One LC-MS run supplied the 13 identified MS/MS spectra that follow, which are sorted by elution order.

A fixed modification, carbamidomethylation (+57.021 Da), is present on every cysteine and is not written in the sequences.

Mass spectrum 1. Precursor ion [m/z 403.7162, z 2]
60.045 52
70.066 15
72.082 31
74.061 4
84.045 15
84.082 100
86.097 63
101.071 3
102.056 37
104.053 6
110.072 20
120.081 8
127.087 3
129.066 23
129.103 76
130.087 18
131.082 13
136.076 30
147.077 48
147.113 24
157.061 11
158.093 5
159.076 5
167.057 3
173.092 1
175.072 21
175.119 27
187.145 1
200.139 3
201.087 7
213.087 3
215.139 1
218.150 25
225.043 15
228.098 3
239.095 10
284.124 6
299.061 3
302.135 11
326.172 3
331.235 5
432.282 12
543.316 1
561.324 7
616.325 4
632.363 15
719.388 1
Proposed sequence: SSAETLAK (99%)
Marked peaks: 60.045 = a1; 74.061 = Imm-T; 84.045 = Imm-E-H2O; 84.082 = Imm-K-NH3; 86.097 = Imm-L/I; 102.056 = Imm-E; 129.103 = y1-H2O; 130.087 = y1-NH3; 147.077 = a2; 147.113 = y1; 157.061 = b2-H2O; 175.072 = b2; 200.139 = y2-H2O; 218.150 = y2; 228.098 = b3-H2O; 284.124 = internal-AET-H2O; 302.135 = internal-AET; 331.235 = y3; 432.282 = y4; 543.316 = y5-H2O; 561.324 = y5; 632.363 = y6; 719.388 = y7

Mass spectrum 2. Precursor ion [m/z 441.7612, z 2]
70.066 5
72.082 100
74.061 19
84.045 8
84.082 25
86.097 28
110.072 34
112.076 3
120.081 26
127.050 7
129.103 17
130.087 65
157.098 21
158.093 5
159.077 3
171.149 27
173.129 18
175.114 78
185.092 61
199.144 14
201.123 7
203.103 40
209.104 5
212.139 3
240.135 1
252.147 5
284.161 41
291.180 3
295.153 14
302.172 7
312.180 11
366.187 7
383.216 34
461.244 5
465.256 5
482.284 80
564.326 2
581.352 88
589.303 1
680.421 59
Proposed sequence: TTVVVAHR (99%)
Marked peaks: 72.082 = Imm-V; 74.061 = a1; 110.072 = Imm-H; 158.093 = y1-NH3; 171.149 = internal-VV-CO; 173.129 = internal-TV-CO; 185.092 = b2-H2O; 199.144 = internal-VV; 201.123 = internal-TV; 203.103 = b2; 209.104 = internal-AH; 284.161 = b3-H2O; 291.180 = y5²⁺; 295.153 = y2-NH3; 302.172 = b3; 312.180 = y2; 366.187 = y3-NH3; 383.216 = y3; 465.256 = y4-NH3; 482.284 = y4; 564.326 = y5-NH3; 581.352 = y5; 680.421 = y6

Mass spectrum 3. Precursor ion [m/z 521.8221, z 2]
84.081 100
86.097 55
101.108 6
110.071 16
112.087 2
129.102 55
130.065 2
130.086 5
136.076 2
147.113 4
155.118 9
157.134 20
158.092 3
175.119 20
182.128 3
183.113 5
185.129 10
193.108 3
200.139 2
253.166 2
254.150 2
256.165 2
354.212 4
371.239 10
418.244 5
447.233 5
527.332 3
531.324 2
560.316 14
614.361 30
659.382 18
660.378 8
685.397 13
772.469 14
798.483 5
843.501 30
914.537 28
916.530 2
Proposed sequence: KAALVLNASR (99%)
Marked peaks: 84.081 = Imm-K-NH3; 86.097 = Imm-L/I; 101.108 = a1; 112.087 = Imm-R-NH3; 158.092 = y1-NH3; 175.119 = y1; 182.128 = b2-H2O; 183.113 = b2-NH3; 200.139 = b2; 253.166 = b3-H2O; 254.150 = b3-NH3; 256.165 = internal-AAL; 447.233 = y4; 560.316 = y5; 659.382 = y6; 772.469 = y7; 843.501 = y8; 914.537 = y9

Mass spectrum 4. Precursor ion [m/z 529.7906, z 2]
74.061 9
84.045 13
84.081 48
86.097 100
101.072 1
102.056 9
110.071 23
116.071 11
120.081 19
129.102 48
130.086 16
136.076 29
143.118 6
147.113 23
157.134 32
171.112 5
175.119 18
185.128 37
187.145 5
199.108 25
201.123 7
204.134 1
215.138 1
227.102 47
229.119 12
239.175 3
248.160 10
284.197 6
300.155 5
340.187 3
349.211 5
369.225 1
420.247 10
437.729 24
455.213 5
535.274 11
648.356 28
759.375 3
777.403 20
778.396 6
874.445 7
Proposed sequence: LAPEIDATTK (99%)
Marked peaks: 74.061 = Imm-T; 84.045 = Imm-E-H2O; 84.081 = Imm-K-NH3; 86.097 = Imm-L/I; 102.056 = Imm-E; 129.102 = y1-H2O; 130.086 = y1-NH3; 147.113 = y1; 157.134 = a2; 185.128 = b2; 199.108 = internal-PE-CO; 201.123 = internal-ID-CO; 227.102 = internal-PE; 229.119 = internal-ID; 248.160 = y2; 300.155 = internal-IDA; 340.187 = internal-PEI; 349.211 = y3; 420.247 = y4; 437.729 = y8²⁺; 455.213 = internal-PEID; 535.274 = y5; 648.356 = y6; 759.375 = y7-H2O; 777.403 = y7; 874.445 = y8

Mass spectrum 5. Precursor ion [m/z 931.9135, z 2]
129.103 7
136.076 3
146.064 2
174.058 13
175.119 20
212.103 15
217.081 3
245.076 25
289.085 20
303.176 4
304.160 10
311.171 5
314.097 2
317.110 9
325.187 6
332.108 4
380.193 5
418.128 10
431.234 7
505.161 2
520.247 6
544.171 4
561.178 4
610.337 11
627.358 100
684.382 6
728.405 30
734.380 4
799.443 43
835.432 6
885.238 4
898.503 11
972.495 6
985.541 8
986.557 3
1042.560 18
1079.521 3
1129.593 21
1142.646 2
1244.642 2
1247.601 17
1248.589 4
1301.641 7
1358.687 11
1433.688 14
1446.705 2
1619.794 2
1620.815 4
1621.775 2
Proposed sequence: (+42.01)-MDESGGDSGSVATPVQQR (99%)
Marked peaks: 146.064 = a1; 174.058 = b1; 175.119 = y1; 217.081 = internal-ES; 245.076 = internal-DE; 289.085 = b2; 303.176 = y2; 314.097 = internal-DES-H2O; 317.110 = internal-SGGD; 325.187 = internal-PVQ; 332.108 = internal-DES; 418.128 = b3; 431.234 = y3; 505.161 = b4; 544.171 = b5-H2O; 610.337 = y5-NH3; 627.358 = y5; 728.405 = y6; 799.443 = y7; 898.503 = y8; 985.541 = y9; 1042.560 = y10; 1129.593 = y11; 1301.641 = y13

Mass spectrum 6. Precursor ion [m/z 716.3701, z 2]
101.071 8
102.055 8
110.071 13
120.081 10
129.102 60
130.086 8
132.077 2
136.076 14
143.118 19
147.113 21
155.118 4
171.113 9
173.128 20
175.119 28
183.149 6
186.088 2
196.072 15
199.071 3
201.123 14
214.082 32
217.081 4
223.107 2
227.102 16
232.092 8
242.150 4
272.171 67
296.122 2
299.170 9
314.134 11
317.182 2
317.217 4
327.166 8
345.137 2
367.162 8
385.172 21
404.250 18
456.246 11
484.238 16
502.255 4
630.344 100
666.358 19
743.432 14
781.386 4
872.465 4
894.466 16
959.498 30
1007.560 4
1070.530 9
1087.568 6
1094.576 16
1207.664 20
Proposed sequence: GSSLQSEIPESAVK (99%)
Marked peaks: 101.071 = Imm-Q; 102.055 = Imm-E; 129.102 = y1-H2O; 130.086 = y1-NH3; 147.113 = y1; 214.082 = b3-H2O; 232.092 = b3; 296.122 = internal-PES-H2O; 314.134 = internal-PES; 317.217 = y3; 327.166 = b4-H2O; 345.137 = internal-QSE; 385.172 = internal-PESA; 404.250 = y4; 484.238 = internal-PESAV; 630.344 = y6; 743.432 = y7; 872.465 = y8; 959.498 = y9; 1070.530 = y10-NH3; 1087.568 = y10

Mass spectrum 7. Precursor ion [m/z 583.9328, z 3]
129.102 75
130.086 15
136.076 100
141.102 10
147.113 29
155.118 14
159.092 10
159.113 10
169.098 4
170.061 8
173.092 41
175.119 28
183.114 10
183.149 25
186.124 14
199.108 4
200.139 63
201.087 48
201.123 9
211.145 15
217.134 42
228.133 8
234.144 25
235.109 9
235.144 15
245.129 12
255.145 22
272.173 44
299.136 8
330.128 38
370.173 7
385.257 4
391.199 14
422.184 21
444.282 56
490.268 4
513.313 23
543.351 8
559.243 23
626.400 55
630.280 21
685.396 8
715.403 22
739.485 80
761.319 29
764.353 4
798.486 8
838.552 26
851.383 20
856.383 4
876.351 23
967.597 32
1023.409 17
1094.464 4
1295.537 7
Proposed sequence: LPFPSNAFDMAHCSR (99%)
Marked peaks: 175.119 = y1; 183.149 = a2; 211.145 = b2; 245.129 = y2-NH3; 422.184 = y3; 559.243 = y4; 630.280 = y5; 761.319 = y6; 876.351 = y7; 1023.409 = y8; 1094.464 = y9; 1295.537 = y11

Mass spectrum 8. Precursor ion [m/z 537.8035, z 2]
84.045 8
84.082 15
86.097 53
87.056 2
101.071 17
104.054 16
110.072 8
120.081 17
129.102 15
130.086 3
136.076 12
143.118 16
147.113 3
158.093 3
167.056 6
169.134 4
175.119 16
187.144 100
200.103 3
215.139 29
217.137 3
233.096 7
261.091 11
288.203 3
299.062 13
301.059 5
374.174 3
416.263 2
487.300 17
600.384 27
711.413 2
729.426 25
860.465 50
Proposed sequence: TLMELAQLR (99%)
Marked peaks: 84.045 = Imm-E-H2O; 86.097 = Imm-L/I; 101.071 = Imm-Q; 104.054 = Imm-M; 158.093 = y1-NH3; 175.119 = y1; 187.144 = a2; 200.103 = internal-AQ; 215.139 = b2; 233.096 = internal-ME-CO; 261.091 = internal-ME; 288.203 = y2; 374.174 = internal-LME; 416.263 = y3; 487.300 = y4; 600.384 = y5; 711.413 = y6-H2O; 729.426 = y6; 860.465 = y7

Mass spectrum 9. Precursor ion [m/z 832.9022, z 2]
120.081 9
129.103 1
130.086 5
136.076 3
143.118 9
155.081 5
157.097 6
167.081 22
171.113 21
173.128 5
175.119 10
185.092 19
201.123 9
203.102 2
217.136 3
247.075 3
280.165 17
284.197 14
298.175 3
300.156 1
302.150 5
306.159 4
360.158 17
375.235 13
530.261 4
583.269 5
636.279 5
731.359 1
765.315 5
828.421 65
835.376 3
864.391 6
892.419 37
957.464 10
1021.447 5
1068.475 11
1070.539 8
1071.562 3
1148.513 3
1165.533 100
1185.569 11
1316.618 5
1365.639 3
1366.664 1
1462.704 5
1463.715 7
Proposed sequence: TTPSLPGFVENSEMR (99%)
Marked peaks: 120.081 = Imm-F; 175.119 = y1; 185.092 = b2-H2O; 203.102 = b2; 280.165 = internal-PSL-H2O; 298.175 = internal-PSL; 300.156 = b3; 302.150 = internal-PGF; 306.159 = y2; 530.261 = internal-PGFVE; 583.269 = y10²⁺; 636.279 = y5; 765.315 = y6; 864.391 = y7; 1068.475 = y9; 1148.513 = y10-NH3; 1165.533 = y10; 1365.639 = y12; 1462.704 = y13; 1463.715 = y13+i

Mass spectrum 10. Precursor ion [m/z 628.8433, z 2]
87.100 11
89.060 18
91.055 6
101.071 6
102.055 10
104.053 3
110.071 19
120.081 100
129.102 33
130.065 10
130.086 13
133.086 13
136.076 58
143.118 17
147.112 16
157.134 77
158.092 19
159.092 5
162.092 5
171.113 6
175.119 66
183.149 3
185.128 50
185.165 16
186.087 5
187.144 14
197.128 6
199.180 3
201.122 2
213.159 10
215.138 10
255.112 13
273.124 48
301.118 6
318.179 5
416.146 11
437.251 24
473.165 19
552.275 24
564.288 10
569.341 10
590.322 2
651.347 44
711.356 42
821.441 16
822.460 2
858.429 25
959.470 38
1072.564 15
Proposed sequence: AILTFFQNFR (99%)
Marked peaks: 101.071 = Imm-Q; 120.081 = Imm-F; 157.134 = a2; 158.092 = y1-NH3; 175.119 = y1; 185.128 = b2; 187.144 = internal-LT-CO; 197.128 = internal-LT-H2O; 215.138 = internal-LT; 564.288 = y4; 711.356 = y5; 821.441 = b7; 858.429 = y6; 959.470 = y7; 1072.564 = y8

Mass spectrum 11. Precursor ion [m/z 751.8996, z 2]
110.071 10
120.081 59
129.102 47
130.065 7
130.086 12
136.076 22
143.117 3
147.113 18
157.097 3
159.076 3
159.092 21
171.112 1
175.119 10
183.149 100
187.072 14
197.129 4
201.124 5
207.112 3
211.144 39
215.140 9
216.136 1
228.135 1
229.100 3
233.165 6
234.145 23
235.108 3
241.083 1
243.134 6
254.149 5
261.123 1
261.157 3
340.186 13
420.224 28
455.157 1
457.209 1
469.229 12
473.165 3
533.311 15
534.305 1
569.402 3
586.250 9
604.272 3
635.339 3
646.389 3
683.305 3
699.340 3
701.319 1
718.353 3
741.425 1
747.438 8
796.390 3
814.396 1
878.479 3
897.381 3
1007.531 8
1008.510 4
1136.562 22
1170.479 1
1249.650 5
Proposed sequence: GVPIEEMTLLWSK (99%)
Marked peaks: 129.102 = a2; 130.086 = y1-NH3; 147.113 = y1; 157.097 = b2; 159.092 = Imm-W; 216.136 = y2-H2O; 234.145 = y2; 254.149 = b3; 340.186 = internal-PIE; 420.224 = y3; 469.229 = internal-PIEE; 533.311 = y4; 646.389 = y5; 701.319 = internal-PIEEMT; 747.438 = y6; 878.479 = y7; 1007.531 = y8; 1136.562 = y9; 1249.650 = y10

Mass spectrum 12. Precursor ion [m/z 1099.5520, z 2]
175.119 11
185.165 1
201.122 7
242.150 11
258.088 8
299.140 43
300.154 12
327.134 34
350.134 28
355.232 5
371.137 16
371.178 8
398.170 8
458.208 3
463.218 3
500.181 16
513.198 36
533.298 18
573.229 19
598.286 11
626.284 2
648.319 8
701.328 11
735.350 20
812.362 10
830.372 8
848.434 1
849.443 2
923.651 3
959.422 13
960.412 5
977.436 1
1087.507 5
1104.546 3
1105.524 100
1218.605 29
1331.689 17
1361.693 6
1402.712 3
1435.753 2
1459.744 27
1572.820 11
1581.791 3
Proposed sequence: YYADILGAILPCISDKEEK (99%)
Marked peaks: 201.122 = internal-IS; 242.150 = internal-LGA; 258.088 = internal-PC; 299.140 = a2; 300.154 = internal-ADI; 327.134 = b2; 350.134 = internal-YAD; 355.232 = internal-ILGA; 398.170 = b3; 458.208 = internal-PCIS; 463.218 = internal-YADI; 513.198 = b4; 533.298 = y4; 573.229 = internal-PCISD; 598.286 = a5; 626.284 = b5; 648.319 = y5; 701.328 = internal-PCISDK; 735.350 = y6; 848.434 = y7; 849.443 = y7+i; 1087.507 = y9-H2O; 1105.524 = y9; 1218.605 = y10; 1331.689 = y11; 1402.712 = y12; 1459.744 = y13; 1572.820 = y14

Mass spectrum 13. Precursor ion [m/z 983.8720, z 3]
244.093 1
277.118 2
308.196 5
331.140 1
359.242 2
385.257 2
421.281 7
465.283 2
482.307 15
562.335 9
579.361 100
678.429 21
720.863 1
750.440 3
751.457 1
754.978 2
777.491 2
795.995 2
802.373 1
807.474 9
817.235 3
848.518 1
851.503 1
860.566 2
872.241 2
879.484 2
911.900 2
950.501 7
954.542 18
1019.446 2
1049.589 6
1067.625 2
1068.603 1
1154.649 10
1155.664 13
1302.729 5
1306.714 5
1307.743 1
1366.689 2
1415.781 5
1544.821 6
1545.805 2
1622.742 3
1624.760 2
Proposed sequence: DLKPPILSLEEAVENFSLFEVPPPLR (90%)
Marked peaks: 244.093 = internal-EN; 277.118 = internal-FE; 308.196 = internal-PPI; 385.257 = y3; 421.281 = internal-PPIL; 465.283 = y4-NH3; 482.307 = y4; 562.335 = y5-NH3; 579.361 = y5; 678.429 = y6; 777.491 = b7; 807.474 = y7; 954.542 = y8; 1067.625 = y9; 1154.649 = y10; 1306.714 = b12; 1415.781 = y12; 1544.821 = y13

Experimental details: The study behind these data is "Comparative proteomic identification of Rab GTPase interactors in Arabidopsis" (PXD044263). The sample derives from Arabidopsis thaliana. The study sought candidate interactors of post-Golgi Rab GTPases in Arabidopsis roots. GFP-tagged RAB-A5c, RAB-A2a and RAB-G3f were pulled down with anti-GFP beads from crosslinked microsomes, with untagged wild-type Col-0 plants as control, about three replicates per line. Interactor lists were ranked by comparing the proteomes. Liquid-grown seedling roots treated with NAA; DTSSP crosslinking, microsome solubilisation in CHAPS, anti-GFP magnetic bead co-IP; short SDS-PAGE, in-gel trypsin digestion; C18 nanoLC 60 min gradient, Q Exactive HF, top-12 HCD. Recorded for this sample: strain: Col-0; material: roots; treatment: naphthyl acetic acid; dose: 5 µM; time: 3 days after treatment (17 days growth); medium: 0.3x Murashige and Skoog, 1% sucrose, liquid; extract: anti-GFP co-immunoprecipitation of crosslinked microsomes. The digesting enzyme was trypsin.